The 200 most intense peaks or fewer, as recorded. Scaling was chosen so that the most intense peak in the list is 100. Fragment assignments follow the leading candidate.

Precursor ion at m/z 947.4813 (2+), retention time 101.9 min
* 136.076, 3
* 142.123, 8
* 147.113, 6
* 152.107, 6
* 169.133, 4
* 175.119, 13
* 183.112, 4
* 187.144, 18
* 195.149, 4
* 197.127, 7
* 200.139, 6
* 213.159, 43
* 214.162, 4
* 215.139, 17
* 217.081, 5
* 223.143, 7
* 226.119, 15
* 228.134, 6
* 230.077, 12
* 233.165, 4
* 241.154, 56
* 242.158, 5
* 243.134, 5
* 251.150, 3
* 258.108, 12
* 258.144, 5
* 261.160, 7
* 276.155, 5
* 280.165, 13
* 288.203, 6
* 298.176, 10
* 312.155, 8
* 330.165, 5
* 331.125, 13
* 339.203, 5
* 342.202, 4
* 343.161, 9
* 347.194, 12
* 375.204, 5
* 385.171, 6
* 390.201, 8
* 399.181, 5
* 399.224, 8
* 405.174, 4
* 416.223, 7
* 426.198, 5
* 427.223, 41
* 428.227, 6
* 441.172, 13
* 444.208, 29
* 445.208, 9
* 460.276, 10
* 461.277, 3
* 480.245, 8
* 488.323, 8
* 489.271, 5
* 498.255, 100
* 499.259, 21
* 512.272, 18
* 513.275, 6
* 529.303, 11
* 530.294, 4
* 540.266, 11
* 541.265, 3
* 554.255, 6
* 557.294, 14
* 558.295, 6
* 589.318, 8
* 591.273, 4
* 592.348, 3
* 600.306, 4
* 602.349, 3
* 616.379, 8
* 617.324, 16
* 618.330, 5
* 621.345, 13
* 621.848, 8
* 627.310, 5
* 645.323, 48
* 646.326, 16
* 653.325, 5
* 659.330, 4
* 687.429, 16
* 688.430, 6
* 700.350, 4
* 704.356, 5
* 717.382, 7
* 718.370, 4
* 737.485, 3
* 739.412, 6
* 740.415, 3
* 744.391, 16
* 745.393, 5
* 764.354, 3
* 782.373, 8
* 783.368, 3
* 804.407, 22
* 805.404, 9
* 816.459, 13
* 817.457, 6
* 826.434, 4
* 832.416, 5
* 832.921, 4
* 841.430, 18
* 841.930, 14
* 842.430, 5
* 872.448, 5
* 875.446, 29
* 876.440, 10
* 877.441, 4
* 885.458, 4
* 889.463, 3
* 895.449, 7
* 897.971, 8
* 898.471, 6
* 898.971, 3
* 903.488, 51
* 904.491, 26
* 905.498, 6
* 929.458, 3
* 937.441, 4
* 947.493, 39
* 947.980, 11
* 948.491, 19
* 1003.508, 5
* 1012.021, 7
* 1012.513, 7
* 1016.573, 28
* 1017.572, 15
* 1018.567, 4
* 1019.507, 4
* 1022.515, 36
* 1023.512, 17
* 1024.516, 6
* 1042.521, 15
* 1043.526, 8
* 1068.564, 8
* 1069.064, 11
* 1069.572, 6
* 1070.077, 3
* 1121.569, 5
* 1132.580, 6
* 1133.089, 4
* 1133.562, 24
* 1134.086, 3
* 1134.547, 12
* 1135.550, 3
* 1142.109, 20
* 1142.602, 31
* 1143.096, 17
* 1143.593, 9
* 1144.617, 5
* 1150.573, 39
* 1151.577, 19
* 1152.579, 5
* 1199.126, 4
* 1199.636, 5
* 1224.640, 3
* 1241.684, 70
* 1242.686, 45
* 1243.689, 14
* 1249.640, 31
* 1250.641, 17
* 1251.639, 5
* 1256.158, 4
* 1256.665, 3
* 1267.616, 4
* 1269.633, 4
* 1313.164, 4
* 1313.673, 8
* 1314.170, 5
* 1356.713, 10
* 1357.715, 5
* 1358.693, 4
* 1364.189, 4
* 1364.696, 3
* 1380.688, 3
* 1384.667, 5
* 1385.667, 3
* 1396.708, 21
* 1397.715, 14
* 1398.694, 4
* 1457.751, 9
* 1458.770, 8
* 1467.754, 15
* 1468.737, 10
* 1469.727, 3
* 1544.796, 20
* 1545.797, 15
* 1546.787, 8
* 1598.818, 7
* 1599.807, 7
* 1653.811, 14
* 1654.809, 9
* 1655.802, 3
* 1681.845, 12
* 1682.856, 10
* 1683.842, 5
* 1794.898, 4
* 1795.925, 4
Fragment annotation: 147.113 y1, 276.155 y2, 347.194 y3, 460.276 y4, 589.318 y5, 717.382 y6, 804.407 y7, 875.446 y8, 1022.515 y9, 1150.573 y10, 1249.640 y11, 1396.708 y12, 1467.754 y13, 1653.811 y15, 241.154 b2, 298.176 b3, 427.223 b4, 498.255 b5, 645.323 b6, 744.391 b7, 872.448 b8, 258.144 y2-H2O, 330.165 y3-NH3, 700.350 y6-NH3, 223.143 b2-H2O, 280.165 b3-H2O, 480.245 b5-H2O, 627.310 b6-H2O, 213.159 a2, 399.224 a4, 617.324 a6, 200.139 internal VQ-CO, 215.139 internal EL-CO, 228.134 internal VQ, 243.134 internal EL, 258.108 internal QE, 375.204 internal FVQ, 405.174 internal GEAF, 214.162 a2 13C, 242.158 b2 13C, 428.227 b4 13C, 461.277 y4 13C, 499.259 b5 13C, 618.330 a6 13C, 646.326 b6 13C, 745.393 b7 13C, 805.404 y7 13C, 1023.512 y9 13C, 1024.516 y9 13C2, 1151.577 y10 13C, 1152.579 y10 13C2, 1250.641 y11 13C, 1251.639 y11 13C2, 1397.715 y12 13C, 1654.809 y15 13C, 1655.802 y15 13C2
Call: (+26.02)-ITGEAFVQFASQELAEK
Reliability: highly likely
Modified residues: an acetaldehyde adduct on the N-terminus
Precursor error: -2.1 ppm
Backbone bonds with an ion: 15 of 16
Organism: Mus musculus
Residues whose order the peaks leave open: I1-T2

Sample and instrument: Origin (species): Mus musculus. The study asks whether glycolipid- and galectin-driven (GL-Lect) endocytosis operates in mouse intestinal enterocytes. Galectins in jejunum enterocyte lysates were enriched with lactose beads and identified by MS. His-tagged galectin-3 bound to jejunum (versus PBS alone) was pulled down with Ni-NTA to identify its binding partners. Recorded for this sample: strain: C57BL/6; material: jejunum enterocytes. Proteolysis was carried out with trypsin. Fragmentation by HCD.